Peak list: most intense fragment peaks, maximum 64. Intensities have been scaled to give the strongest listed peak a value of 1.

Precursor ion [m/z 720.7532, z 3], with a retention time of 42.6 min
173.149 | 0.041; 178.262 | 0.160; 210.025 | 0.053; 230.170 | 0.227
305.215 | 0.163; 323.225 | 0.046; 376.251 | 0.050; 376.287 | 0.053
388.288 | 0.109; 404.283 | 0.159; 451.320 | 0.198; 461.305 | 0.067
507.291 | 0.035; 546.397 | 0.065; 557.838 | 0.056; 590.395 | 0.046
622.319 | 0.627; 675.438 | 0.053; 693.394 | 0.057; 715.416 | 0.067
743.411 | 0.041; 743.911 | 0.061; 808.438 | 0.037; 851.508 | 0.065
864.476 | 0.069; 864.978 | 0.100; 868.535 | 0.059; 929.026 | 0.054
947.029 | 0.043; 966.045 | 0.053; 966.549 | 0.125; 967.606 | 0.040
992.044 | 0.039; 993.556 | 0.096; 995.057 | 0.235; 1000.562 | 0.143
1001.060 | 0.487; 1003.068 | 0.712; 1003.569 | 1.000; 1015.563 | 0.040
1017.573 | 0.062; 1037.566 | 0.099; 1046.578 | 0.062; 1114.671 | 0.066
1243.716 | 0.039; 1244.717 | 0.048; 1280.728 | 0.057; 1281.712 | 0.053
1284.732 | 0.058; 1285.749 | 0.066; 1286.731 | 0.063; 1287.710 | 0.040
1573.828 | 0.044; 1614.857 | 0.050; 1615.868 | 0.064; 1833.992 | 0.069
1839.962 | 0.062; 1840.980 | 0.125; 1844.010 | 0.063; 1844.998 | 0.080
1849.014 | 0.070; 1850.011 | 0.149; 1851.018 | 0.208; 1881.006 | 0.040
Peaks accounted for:
whole tag	305.215
y1	451.320
b2	546.397
y6²⁺	557.838
y2-NH3	590.395
b3	675.438
y9²⁺	743.411
y9²⁺ 13C	743.911
y4-NH3	851.508
y4	868.535
y5	967.606
y11-NH3²⁺	1015.563
b6	1046.578
y6	1114.671
y7	1243.716
y7 13C	1244.717
y10	1614.857
y10 13C	1615.868
Rank 1: LK(tmtpro)ENQEFVNFRK(tmtpro) 90%
Precursor mass error: +1.4 ppm | Explained intensity: 16% | Bonds covered: 7 of 11 | Protein match: Protein NipSnap homolog 2 (Nipsnap2, O55126) | Protein positions: 139-150 | Neutral mass: 2159.238 Da

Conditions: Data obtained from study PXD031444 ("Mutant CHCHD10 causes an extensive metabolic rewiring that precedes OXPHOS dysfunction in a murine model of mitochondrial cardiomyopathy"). The specimen is from Mus musculus. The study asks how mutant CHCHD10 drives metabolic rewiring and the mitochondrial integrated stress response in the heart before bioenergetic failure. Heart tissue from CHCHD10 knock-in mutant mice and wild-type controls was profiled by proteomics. For digestion, trypsin was used. These are HCD spectra acquired on Orbitrap Fusion Lumos.